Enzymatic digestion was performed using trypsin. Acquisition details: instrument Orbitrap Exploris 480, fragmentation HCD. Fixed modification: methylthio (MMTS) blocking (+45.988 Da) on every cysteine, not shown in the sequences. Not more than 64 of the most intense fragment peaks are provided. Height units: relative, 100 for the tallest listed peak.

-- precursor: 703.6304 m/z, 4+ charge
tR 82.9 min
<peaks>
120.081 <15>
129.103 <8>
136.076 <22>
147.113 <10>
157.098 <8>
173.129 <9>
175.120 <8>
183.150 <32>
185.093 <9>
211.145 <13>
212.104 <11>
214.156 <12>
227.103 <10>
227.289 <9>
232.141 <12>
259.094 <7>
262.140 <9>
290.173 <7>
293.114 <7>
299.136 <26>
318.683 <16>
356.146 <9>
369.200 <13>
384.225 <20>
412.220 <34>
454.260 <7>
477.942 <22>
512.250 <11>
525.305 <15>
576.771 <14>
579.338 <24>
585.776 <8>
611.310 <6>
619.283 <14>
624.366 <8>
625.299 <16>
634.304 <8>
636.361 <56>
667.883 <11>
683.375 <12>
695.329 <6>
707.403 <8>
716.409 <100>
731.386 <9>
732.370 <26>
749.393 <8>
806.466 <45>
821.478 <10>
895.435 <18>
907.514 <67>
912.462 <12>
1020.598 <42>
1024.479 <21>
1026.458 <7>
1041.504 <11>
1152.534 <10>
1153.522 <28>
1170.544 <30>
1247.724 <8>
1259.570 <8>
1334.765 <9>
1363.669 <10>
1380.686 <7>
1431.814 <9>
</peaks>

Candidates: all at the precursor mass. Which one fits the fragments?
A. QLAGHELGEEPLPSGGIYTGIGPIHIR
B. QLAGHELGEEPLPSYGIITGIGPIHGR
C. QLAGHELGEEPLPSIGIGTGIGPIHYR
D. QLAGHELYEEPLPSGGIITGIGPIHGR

It is D, QLAGHELYEEPLPSGGIITGIGPIHGR.

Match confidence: probable, 90%
Labelled peaks:
y(1)+: 175.120
y(2)+: 232.141
y(3)+: 369.200
y(5)+: 579.338
y(5)++: 290.173
y(6)+: 636.361
y(6)++: 318.683
y(8)+: 806.466
y(9)+: 907.514
y(9)++: 454.260
y(10)+: 1020.598
y(13)+: 1247.724
y(13)++: 624.366
y(14)+: 1334.765
y(14)++: 667.883
y(15)+: 1431.814
y(15)++: 716.409
y(15)+++: 477.942
y(17)++: 821.478
b(7)+: 749.393
b(8)+: 912.462
b(9)+: 1041.504
b(10)+: 1170.544
b(10)++: 585.776
b(11)++: 634.304
b(12)+: 1380.686
y(15)-H2O++: 707.403
b(6)-NH3+: 619.283
b(7)-H2O+: 731.386
b(7)-NH3+: 732.370
b(8)-NH3+: 895.435
b(9)-NH3+: 1024.479
b(9)-H2O++: 512.250
b(10)-H2O+: 1152.534
b(10)-NH3+: 1153.522
b(10)-H2O++: 576.771
b(11)-H2O++: 625.299
b(12)-NH3+: 1363.669
a(2)+: 214.156
int PS-CO: 157.098
int PL-CO: 183.150
int PS: 185.093
int PL: 211.145
int EP: 227.103
int EE: 259.094
int YE: 293.114
int PSGG: 299.136
int EEP: 356.146
int PSGGI: 412.220
int PSGGII: 525.305
imm Y: 136.076